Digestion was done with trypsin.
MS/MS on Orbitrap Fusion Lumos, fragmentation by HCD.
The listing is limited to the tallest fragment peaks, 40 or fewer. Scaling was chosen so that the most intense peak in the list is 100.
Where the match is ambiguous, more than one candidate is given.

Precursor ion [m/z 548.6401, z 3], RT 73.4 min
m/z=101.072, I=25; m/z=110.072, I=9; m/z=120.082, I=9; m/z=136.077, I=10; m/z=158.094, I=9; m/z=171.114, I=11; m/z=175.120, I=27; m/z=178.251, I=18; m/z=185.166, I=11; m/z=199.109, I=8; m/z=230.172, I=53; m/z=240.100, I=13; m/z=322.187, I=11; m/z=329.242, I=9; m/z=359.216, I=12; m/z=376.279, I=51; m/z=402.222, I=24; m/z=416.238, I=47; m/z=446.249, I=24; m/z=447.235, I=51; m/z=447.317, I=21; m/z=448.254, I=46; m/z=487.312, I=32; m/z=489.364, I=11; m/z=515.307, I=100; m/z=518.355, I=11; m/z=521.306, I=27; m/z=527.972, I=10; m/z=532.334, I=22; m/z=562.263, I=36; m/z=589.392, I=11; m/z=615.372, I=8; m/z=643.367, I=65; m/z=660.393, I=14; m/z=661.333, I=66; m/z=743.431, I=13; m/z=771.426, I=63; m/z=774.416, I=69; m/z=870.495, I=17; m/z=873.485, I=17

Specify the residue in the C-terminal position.
R = arginine.

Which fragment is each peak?
175.120: y(1) | 447.235: y(4) | 562.263: y(5) | 661.333: y(6) | 774.416: y(7) | 873.485: y(8) | 359.216: b(1) | 416.238: b(2) | 515.307: b(3) | 643.367: b(4) | 771.426: b(5) | 870.495: b(6) | 158.094: y(1)-NH3 | 487.312: a(3) | 615.372: a(4) | 743.431: a(5) | 101.072: imm Q | 230.172: intact tag

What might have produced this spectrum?
- [TMT6plex]-EGVQQVIVDNSAR [0.99]

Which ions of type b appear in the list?
b1, b2, b3, b4, b5 and b6.